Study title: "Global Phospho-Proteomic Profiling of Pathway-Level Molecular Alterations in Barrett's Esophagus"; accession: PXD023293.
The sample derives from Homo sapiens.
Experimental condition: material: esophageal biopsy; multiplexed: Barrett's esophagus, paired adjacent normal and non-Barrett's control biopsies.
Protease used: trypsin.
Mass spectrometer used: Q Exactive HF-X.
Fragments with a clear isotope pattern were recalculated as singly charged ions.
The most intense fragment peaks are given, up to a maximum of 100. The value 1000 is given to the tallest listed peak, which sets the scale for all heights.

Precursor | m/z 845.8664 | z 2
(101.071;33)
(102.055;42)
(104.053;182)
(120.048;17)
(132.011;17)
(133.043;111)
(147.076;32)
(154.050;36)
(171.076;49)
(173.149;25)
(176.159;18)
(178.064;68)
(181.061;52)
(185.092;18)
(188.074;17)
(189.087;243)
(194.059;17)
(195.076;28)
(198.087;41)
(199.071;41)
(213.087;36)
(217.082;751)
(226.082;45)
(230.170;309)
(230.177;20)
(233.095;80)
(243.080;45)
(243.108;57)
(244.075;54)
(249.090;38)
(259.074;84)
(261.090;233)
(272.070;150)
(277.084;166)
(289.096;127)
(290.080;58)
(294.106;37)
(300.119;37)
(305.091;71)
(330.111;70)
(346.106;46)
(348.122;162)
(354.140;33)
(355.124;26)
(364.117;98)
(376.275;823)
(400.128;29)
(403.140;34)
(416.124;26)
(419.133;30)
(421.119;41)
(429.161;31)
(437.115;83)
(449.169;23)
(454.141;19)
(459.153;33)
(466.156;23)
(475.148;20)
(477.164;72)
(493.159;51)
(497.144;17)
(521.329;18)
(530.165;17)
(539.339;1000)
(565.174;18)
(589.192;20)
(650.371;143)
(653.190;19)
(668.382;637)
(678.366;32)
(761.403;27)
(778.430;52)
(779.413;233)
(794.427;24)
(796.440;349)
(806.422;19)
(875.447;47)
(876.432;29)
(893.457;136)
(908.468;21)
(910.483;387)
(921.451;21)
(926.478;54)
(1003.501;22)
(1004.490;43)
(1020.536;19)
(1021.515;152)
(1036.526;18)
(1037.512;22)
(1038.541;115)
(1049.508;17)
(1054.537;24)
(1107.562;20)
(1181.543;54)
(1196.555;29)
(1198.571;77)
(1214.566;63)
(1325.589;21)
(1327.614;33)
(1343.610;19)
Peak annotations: immonium Q at 101.071 | immonium E at 102.055 | immonium M at 104.053 | immonium C(cam) at 133.043 | a2 at 189.087 | b2-H2O at 199.071 | b2 at 217.082 | intact tag at 230.170 | int(QN) at 243.108 | int(EM(ox)-CO) at 249.090 | int(EM(ox)-H2O) at 259.074 | int(EC(cam)-H2O) at 272.070 | int(EM(ox)) at 277.084 | int(C(cam)Q) at 289.096 | int(EC(cam)) at 290.080 | b3-CH4SO at 300.119 | b3-H2O at 346.106 | b3 at 364.117 | y1 at 376.275 | int(C(cam)QN) at 403.140 | b4-CH4SO at 429.161 | int(M(ox)EC(cam)) at 437.115 | b4-H2O at 475.148 | b4 at 493.159 | y2-H2O at 521.329 | y2 at 539.339 | int(M(ox)EC(cam)Q) at 565.174 | b5-CH4SO at 589.192 | y3-H2O at 650.371 | b5 at 653.190 | y3 at 668.382 | y4-H2O at 778.430 | y4-NH3 at 779.413 | y4 at 796.440 | y5-NH3 at 893.457 | y5 at 910.483 | y6-H2O at 1020.536 | y6-NH3 at 1021.515 | y6 at 1038.541 | y7-NH3 at 1181.543 | y7 at 1198.571 | y8 at 1327.614
Interpretation: SEM(ox)EC(cam)QNQEYK(tmt) - 99%
Modified residues: oxidation on M3, carbamidomethylation on C5 and a TMT 6/10/11-plex tag on K11 | Elemental formula: C65[13C]4H108N17[15N]O27S2 | Calculated monoisotopic mass: 1689.7177 Da | Mass error: +0.3 ppm | Explained intensity: 76% | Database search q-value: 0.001 | From protein: Keratin, type I cytoskeletal 13 (KRT13, P13646) | Protein's organism: Homo sapiens | Precursor neutral mass: 1689.718 Da | Stretches of unproven order: S1-E2